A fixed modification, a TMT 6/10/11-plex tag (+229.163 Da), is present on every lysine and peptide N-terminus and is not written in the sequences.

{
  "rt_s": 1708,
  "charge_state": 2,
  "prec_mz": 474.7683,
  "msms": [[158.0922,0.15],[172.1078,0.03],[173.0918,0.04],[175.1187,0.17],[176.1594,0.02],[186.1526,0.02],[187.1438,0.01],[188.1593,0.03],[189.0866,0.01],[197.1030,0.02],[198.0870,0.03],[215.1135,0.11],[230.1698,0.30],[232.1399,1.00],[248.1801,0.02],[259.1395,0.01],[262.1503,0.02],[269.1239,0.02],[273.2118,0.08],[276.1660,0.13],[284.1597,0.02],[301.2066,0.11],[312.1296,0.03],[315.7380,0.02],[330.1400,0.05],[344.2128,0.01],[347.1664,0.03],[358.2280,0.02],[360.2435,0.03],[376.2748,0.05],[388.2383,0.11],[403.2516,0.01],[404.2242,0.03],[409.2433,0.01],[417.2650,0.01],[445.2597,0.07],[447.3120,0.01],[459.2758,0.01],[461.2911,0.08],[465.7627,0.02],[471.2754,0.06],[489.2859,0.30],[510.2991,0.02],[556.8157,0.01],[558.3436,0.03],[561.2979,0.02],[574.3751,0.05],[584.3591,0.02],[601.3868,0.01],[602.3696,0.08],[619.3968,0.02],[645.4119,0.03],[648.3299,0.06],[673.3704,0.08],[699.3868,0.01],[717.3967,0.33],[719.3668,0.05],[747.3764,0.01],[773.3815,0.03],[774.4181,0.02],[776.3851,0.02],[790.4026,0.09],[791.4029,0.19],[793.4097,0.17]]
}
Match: ASTIDGR 0.99
Molecular formula: C36[13C]4H70N11[15N]O14 | Bond coverage: 6 of 6 | Species: Drosophila melanogaster | Measured neutral mass: 947.522 Da | Stretches of unproven order: none
Assigned peaks:
175.1187: y1+
232.1399: y2+
347.1664: y3+
561.2979: y5+
648.3299: y6+
301.2066: b1+
388.2383: b2+
489.2859: b3+
602.3696: b4+
717.3967: b5+
774.4181: b6+
158.0922: y1-NH3+
215.1135: y2-NH3+
330.1400: y3-NH3+
471.2754: b3-H2O+
584.3591: b4-H2O+
699.3868: b5-H2O+
273.2118: a1+
360.2435: a2+
461.2911: a3+
574.3751: a4+
465.7627: p-H2O++
189.0866: int. ST
230.1698: tag ion

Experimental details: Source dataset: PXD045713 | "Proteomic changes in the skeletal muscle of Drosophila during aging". Source species: Drosophila melanogaster. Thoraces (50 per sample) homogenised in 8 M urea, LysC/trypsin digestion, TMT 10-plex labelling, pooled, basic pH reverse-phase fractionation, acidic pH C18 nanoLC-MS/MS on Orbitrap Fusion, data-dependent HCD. The digesting enzyme was trypsin. MS2 spectra: HCD, acquired on Orbitrap Fusion.